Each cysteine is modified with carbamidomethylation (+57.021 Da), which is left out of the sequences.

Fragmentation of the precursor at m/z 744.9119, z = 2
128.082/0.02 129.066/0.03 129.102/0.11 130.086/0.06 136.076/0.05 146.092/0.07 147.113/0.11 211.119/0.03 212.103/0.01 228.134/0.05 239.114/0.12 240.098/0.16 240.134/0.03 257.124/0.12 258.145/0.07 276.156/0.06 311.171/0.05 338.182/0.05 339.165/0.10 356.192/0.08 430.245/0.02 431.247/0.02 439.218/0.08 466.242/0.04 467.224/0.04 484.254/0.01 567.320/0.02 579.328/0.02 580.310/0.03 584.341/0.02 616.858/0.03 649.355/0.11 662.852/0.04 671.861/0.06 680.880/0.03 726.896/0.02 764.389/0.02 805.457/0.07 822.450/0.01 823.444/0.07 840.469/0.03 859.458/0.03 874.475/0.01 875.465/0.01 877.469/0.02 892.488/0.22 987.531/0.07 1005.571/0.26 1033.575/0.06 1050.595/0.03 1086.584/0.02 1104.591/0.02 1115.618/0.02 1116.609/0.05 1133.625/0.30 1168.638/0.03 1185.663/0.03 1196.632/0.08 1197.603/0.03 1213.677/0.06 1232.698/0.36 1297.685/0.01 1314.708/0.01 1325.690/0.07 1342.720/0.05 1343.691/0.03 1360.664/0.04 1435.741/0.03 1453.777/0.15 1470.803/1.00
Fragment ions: y1 at 147.113, y2 at 276.156, y3 at 439.218, y5 at 649.355, y6 at 805.457, y7 at 892.488, y8 at 1005.571, y9 at 1133.625, y9++ at 567.320, y10 at 1232.698, y10++ at 616.858, y11++ at 680.880, b2 at 257.124, b3 at 356.192, b4 at 484.254, b7 at 840.469, b9 at 1050.595, b10 at 1213.677, b11 at 1342.720, b11++ at 671.861, y1-H2O at 129.102, y1-NH3 at 130.086, y2-H2O at 258.145, y7-H2O at 874.475, y7-NH3 at 875.465, y9-H2O at 1115.618, y9-NH3 at 1116.609, b2-H2O at 239.114, b2-NH3 at 240.098, b3-H2O at 338.182, b3-NH3 at 339.165, b4-H2O at 466.242, b4-NH3 at 467.224, b5-H2O at 579.328, b5-NH3 at 580.310, b7-H2O at 822.450, b7-NH3 at 823.444, b9-NH3 at 1033.575, b10-NH3 at 1196.632, b11-NH3 at 1325.690, b11-H2O++ at 662.852, a11 at 1314.708, int. QV at 228.134, imm. Y at 136.076
Top candidate: QQVQLSRPLYEK
Conf.: very strong, 99%
Monoisotopic mass: 1487.8096 Da | Backbone bonds with an ion: 10 of 11 | Protein: Nap family protein (SMACR_02618, A0A8S9A0E1)

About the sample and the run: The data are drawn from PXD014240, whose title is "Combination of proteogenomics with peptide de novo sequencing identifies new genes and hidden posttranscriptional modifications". This sample is of Sordaria macrospora origin. Experimental condition: strain: R19027 (wild type); genotype: wild type; genome: PRJNA391581; material: mycelium; time: 7 days; medium: BMM liquid medium; method: trypsin digestion, pH 8. The protein sample was treated with trypsin for digestion.